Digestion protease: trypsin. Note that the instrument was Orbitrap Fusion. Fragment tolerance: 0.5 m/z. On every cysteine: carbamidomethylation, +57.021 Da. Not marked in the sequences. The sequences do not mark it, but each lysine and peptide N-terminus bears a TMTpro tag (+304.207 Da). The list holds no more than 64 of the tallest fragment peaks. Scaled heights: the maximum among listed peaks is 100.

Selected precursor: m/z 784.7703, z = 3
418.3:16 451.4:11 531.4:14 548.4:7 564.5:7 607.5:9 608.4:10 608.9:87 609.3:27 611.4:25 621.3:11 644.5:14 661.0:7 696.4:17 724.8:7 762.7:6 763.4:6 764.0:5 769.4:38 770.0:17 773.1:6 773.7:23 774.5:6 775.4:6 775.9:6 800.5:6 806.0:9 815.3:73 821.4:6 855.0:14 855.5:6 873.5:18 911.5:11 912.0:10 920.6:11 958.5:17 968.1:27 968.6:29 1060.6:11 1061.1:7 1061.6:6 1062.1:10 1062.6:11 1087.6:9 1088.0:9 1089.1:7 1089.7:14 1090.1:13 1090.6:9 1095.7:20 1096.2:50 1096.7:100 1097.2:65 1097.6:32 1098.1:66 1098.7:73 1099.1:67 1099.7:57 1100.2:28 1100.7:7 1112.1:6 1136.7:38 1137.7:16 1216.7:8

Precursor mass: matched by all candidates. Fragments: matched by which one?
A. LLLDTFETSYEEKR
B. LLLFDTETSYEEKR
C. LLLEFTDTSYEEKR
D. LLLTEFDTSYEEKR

C
b and y ions that find a matching peak: 11 for A, 11 for B, 13 for C and 11 for D.

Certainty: 99%
Identified fragments:
- 418.3: b1
- 531.4: b2
- 607.5: y2
- 608.9: y7^2
- 644.5: b3
- 773.7: b4
- 774.5: b4 13C
- 855.0: y11^2
- 873.5: b12^2
- 911.5: y12^2
- 920.6: b5
- 968.1: y13^2
- 1089.7: b13^2
- 1136.7: b7
- 1137.7: b7 13C
- 1216.7: y7